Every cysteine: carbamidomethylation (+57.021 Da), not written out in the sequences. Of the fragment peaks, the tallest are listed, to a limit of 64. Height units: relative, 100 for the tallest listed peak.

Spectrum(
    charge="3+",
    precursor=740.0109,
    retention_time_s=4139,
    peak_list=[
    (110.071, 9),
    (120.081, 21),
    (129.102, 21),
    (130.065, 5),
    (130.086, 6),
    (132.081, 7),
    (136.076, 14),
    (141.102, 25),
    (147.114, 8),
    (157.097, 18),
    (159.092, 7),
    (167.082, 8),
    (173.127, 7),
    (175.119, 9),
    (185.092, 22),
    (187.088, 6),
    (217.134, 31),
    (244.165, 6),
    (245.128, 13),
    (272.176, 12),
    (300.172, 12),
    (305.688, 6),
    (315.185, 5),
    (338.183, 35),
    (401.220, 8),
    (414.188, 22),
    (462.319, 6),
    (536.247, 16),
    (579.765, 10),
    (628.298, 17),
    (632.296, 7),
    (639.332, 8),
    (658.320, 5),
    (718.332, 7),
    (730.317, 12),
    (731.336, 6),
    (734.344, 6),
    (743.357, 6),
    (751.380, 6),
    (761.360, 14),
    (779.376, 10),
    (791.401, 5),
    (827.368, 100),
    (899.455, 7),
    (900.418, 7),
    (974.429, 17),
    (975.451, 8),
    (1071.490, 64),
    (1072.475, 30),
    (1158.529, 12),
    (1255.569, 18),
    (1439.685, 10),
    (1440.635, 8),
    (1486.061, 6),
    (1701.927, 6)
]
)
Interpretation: LWTSGSFPSPSPFPNYDYR - 99%
Chemical formula: C105H140N24O30
Share of listed intensity explained: 72%
Marked peaks: [(827.368, "y6"), (1071.490, "y8"), (338.183, "y2"), (217.134, "int FP-CO"), (185.092, "int PS"), (414.188, "y6++"), (120.081, "imm. F"), (1255.569, "y10"), (157.097, "int PS-CO"), (628.298, "y10++"), (974.429, "y7"), (536.247, "y8++"), (761.360, "b7-H2O"), (136.076, "imm. Y"), (245.128, "int FP"), (730.317, "y5"), (300.172, "b2"), (272.176, "a2"), (1158.529, "y9"), (1439.685, "y12"), (779.376, "b7"), (579.765, "y9++"), (175.119, "y1"), (401.220, "b3"), (167.082, "int PS-H2O"), (632.296, "b6"), (900.418, "y16-H2O++"), (159.092, "imm. W"), (734.344, "parent-NH3+++"), (751.380, "a7")]

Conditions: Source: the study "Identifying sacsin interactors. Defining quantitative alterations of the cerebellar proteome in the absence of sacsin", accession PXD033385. The study covers Homo sapiens and Mus musculus. Sample details: strain: C57BL/6; material: cerebellum; genotype: wild type; extract: whole tissue lysate (8 M urea); method: Orbitrap Exploris 480. The peptides result from digestion with trypsin. Ion dissociation was performed by HCD.